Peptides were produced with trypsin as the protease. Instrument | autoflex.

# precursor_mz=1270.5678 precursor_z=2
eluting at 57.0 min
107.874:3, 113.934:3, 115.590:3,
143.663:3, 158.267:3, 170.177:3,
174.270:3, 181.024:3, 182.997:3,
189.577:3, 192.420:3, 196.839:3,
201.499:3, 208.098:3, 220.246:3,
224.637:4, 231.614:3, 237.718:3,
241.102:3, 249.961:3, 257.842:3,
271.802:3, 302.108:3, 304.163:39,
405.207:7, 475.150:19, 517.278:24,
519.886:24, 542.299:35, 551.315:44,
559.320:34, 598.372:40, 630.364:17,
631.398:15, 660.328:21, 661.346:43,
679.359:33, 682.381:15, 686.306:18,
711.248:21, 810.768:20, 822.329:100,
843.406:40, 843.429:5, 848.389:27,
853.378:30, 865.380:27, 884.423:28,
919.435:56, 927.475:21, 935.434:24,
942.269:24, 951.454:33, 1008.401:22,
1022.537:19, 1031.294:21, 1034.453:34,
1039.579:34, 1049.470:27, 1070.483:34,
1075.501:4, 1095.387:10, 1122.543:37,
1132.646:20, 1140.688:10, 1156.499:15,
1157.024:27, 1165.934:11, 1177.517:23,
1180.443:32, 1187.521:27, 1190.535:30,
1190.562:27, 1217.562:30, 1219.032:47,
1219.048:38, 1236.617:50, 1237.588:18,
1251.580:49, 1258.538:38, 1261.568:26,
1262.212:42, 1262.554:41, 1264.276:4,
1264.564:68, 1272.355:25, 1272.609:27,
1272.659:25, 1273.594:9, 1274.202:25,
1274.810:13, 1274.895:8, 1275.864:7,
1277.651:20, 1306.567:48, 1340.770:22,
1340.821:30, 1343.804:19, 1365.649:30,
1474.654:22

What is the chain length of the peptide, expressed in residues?
21 residues.

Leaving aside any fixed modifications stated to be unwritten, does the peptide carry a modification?
Yes. To report: carbamidomethylation on C8 and carbamidomethylation on C16.

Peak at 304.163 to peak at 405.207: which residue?
Observed 101.044, residue mass 101.048, matched to threonine (T).

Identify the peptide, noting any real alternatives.
VQAFLAEC(+57.02)DTVEQNIC(+57.02)QETER (confidence 99%)

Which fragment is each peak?
y2 at 304.163; y3 at 405.207; b5-NH3 at 542.299; b5 at 559.320; b6 at 630.364; y6 at 822.329; b8 at 919.435; y7 at 935.434; b9 at 1034.453; y8 at 1049.470; y19(2+) at 1157.024; y9 at 1177.517; b11-NH3 at 1217.562; parent-H2O(2+) at 1261.568; y10 at 1306.567; b13-NH3 at 1474.654

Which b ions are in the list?
b5, b6, b8 and b9.